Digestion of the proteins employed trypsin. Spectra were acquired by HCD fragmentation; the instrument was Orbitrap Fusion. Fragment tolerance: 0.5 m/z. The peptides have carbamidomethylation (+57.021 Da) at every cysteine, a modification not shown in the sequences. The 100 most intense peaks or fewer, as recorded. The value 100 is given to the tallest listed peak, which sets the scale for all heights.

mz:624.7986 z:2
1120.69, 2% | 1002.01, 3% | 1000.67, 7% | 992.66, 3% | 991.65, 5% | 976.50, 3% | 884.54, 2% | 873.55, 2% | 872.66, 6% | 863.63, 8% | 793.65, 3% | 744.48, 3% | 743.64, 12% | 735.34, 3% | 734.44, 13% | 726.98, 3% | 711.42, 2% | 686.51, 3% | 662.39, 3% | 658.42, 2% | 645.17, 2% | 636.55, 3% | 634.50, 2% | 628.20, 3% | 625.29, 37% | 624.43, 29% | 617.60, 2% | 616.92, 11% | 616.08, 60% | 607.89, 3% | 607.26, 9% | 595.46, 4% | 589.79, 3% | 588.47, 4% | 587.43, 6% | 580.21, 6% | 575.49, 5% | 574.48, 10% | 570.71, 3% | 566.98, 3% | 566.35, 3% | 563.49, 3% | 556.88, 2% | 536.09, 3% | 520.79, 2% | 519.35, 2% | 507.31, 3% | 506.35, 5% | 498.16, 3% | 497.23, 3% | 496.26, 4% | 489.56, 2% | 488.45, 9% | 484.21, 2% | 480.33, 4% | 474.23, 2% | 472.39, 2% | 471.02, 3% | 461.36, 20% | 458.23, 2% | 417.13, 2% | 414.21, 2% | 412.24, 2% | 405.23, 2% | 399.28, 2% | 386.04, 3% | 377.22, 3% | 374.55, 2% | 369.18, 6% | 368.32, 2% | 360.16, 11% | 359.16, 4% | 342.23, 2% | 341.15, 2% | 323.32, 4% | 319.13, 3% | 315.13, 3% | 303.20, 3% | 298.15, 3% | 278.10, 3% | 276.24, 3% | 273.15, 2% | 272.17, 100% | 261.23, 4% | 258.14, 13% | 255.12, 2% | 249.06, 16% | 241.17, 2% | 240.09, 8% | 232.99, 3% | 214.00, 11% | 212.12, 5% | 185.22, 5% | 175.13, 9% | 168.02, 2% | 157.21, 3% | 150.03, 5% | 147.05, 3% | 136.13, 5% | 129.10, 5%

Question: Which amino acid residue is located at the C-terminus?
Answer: That is arginine (R).

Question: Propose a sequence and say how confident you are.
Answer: TM[Oxidation]QEGVVTDPR
Certainty: 0.99

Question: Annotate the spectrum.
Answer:
175.13	y1 +R
272.17	y2 +P
488.45	y4 +TD
587.43	y5 +V
686.51	y6 +V
743.64	y7 +G
872.66	y8 +E
1000.67	y9 +Q
574.48	y10++ +M[Oxidation]
249.06	b2 +TM[Oxidation]
377.22	b3 +Q
506.35	b4 +E
563.49	b5 +G
662.39	b6 +V
157.21	y1-H2O
360.16	b3-NH3
616.08	precursor-H2O++
489.56	y4 M+1
873.55	y8 M+1